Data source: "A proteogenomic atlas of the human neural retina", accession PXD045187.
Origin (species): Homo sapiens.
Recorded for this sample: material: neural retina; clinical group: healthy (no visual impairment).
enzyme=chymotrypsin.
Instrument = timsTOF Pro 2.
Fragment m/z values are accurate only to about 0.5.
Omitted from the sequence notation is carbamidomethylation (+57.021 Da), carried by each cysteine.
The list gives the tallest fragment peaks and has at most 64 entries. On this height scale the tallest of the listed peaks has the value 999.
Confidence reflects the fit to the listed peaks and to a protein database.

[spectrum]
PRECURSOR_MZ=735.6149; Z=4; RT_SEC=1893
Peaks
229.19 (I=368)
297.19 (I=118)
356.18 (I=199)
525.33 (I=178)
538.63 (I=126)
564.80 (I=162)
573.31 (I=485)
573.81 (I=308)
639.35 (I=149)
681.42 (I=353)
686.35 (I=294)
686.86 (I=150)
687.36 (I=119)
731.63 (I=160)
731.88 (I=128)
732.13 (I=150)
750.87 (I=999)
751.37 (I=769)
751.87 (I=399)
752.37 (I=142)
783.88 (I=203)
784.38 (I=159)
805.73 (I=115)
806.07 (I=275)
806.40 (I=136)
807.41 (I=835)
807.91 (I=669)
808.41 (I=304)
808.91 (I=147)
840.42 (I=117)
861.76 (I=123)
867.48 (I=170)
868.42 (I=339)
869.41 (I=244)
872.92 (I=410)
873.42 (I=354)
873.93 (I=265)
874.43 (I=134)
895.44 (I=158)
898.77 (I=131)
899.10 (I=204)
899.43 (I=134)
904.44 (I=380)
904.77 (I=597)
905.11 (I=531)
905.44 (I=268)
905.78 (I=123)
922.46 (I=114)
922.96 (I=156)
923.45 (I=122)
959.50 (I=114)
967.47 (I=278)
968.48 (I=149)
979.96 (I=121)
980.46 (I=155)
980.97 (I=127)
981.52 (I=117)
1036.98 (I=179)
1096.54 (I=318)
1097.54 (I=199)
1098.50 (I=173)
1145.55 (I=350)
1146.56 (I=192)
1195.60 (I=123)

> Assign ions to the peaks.
229.19 [y2] | 525.33 [y5] | 681.42 [y6] | 867.48 [y7] | 1096.54 [y9] | 1195.60 [y10] | 959.50 [b8] | 1145.55 [b10] | 573.31 [b10++] | 686.35 [b12++] | 750.87 [b13++] | 807.41 [b14++] | 872.92 [b15++] | 922.46 [b16++] | 980.46 [b17++] | 1036.98 [b18++] | 806.07 [b20+++] | 904.77 [b23+++] | 1097.54 [y9 iso1] | 1146.56 [b10 iso1]

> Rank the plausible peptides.
RKLNFNGEGEPEELMVDNWRPAQPL
Chance of being right: 99%
Could also be: n/a

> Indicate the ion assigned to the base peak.
That peak, m/z 750.87, is b13++: the first 13 residues (RKLNFNGEGEPEE), charge 2+.

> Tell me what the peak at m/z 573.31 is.
The ion b10++ gives the peak at m/z 573.31; it corresponds to the first 10 residues (RKLNFNGEGE), charge 2+.